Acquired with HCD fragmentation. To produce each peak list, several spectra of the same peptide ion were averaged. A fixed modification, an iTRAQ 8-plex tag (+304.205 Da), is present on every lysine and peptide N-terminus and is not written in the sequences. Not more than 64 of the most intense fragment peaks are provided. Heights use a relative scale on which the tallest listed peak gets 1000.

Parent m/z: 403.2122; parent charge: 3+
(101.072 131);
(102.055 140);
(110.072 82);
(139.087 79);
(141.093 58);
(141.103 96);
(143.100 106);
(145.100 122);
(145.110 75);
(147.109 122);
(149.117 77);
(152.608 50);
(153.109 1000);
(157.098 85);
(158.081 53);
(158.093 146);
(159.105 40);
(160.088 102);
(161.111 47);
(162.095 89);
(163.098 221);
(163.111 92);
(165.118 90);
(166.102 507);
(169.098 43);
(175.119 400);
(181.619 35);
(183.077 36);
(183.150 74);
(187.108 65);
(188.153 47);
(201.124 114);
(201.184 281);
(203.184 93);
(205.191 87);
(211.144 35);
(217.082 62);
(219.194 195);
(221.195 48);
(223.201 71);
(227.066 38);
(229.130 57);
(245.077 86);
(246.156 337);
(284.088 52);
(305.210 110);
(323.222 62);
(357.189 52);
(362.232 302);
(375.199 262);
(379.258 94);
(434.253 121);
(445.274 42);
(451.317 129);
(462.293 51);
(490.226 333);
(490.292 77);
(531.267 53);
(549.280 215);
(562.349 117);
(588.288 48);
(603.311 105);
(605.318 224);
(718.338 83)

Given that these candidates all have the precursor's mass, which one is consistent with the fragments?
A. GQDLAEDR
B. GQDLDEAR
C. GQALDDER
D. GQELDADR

B, GQDLDEAR. Matched b and y ions: 7 for A, 9 for B, 4 for C and 4 for D.

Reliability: confident
Fragment assignments: 101.072 [imm Q], 102.055 [imm E], 158.093 [y1-NH3], 175.119 [y1], 229.130 [y2-NH3], 246.156 [y2], 305.210 [intact tag], 357.189 [y3-H2O], 362.232 [b1], 375.199 [y3], 490.226 [y4], 490.292 [b2], 588.288 [b3-NH3], 603.311 [y5], 605.318 [b3], 718.338 [y6]